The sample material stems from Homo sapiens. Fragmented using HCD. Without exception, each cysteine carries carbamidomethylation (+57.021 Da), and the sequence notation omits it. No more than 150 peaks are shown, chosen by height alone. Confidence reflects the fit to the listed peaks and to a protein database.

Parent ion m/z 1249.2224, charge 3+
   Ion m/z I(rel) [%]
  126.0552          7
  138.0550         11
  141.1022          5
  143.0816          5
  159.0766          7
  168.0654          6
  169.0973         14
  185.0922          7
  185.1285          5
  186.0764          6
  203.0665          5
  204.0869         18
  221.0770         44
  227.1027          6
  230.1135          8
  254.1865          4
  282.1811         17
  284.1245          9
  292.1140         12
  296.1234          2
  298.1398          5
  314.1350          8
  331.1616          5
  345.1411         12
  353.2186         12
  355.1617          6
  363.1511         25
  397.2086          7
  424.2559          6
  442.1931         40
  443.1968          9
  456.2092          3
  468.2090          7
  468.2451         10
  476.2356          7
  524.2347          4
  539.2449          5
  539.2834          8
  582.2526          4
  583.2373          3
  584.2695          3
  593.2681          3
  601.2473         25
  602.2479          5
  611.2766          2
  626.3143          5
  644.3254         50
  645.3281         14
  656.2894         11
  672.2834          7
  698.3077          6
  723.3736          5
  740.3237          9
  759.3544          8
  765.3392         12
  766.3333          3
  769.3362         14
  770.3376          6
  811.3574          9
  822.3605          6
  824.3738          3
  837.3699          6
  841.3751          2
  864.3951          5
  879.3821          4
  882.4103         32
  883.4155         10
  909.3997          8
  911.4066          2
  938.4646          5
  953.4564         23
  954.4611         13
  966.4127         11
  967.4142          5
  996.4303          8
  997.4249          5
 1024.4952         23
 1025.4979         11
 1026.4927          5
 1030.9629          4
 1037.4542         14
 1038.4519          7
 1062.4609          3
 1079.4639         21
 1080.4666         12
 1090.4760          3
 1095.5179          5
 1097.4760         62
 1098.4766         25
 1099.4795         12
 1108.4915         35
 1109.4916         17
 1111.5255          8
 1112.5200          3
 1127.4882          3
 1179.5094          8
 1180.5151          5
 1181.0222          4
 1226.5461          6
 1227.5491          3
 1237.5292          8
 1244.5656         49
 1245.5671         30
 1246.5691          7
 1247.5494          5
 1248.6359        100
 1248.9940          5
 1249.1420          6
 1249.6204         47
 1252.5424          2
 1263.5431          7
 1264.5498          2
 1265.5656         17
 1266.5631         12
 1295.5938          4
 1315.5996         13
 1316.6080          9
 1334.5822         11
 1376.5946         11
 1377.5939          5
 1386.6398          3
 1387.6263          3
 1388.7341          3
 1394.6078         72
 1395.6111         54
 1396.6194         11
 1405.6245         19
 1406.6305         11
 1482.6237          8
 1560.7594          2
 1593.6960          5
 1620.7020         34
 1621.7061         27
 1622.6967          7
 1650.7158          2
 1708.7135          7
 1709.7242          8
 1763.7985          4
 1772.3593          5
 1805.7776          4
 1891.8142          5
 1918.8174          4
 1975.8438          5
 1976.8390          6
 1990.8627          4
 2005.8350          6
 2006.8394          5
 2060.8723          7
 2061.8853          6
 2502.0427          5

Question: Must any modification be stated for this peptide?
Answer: No, none to report.

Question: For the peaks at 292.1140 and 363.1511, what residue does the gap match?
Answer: The spacing of 71.0371 matches alanine (A), whose residue mass is 71.0371.

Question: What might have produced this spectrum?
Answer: SPEQPPEGSSTPAEPEPSGGGPSAEAAPDTTADPAIAASD
Probability: 99%

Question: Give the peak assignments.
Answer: 221.0770 -> y2+ +SD, 292.1140 -> y3+ +A, 363.1511 -> y4+ +A, 476.2356 -> y5+ +I, 644.3254 -> y7+ +PA, 759.3544 -> y8+ +D, 1244.5656 -> y13+, 1315.5996 -> y14+ +A, 1386.6398 -> y15+ +A, 185.0922 -> b2+ +SP, 314.1350 -> b3+ +E, 442.1931 -> b4+ +Q, 539.2449 -> b5+ +P, 765.3392 -> b7+ +PE, 822.3605 -> b8+ +G, 909.3997 -> b9+ +S, 996.4303 -> b10+ +S, 1097.4760 -> b11+ +T, 1265.5656 -> b13+ +PA, 1394.6078 -> b14+ +E, 1620.7020 -> b16+ +PE, 1918.8174 -> b20+, 1975.8438 -> b21+ +G, 203.0665 -> y2-H2O+, 345.1411 -> y4-H2O+, 626.3143 -> y7-H2O+, 1226.5461 -> y13-H2O+, 296.1234 -> b3-H2O+, 1079.4639 -> b11-H2O+, 1247.5494 -> b13-H2O+, 1376.5946 -> b14-H2O+, 141.1022 -> internal-PA-CO, 143.0816 -> internal-AA, 159.0766 -> internal-SA, 169.0973 -> internal-PA, 185.1285 -> internal-AI, 227.1027 -> internal-PE, 230.1135 -> internal-AAS, 282.1811 -> internal-PAI, 284.1245 -> internal-PEG, 298.1398 -> internal-PAE, 353.2186 -> internal-PAIA, 355.1617 -> internal-PEQ, 397.2086 -> internal-DPAI, 424.2559 -> internal-PAIAA, 456.2092 -> internal-PSAEA, 468.2090 -> internal-PPEGS, 524.2347 -> internal-PAEPE, 601.2473 -> internal-PDTTAD, 443.1968 -> b4+ isotope, 602.2479 -> internal-PDTTAD isotope, 645.3281 -> y7+ isotope, 997.4249 -> b10+ isotope, 1080.4666 -> b11-H2O+ isotope, 1098.4766 -> b11+ isotope, 1099.4795 -> b11+ 2nd isotope, 1227.5491 -> y13-H2O+ isotope, 1245.5671 -> y13+ isotope, 1246.5691 -> y13+ 2nd isotope, 1266.5631 -> b13+ isotope, 1316.6080 -> y14+ isotope, 1377.5939 -> b14-H2O+ isotope, 1395.6111 -> b14+ isotope, 1396.6194 -> b14+ 2nd isotope, 1621.7061 -> b16+ isotope, 1622.6967 -> b16+ 2nd isotope, 1976.8390 -> b21+ isotope

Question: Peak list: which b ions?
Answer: b2, b3, b4, b5, b7, b8, b9, b10, b11, b13, b14, b16, b20 and b21.

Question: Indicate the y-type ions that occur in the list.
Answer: y2, y3, y4, y5, y7, y8, y13, y14 and y15.

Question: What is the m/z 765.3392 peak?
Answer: The annotation at m/z 765.3392 is b7+, which stands for the first 7 residues (SPEQPPE), charge 1+.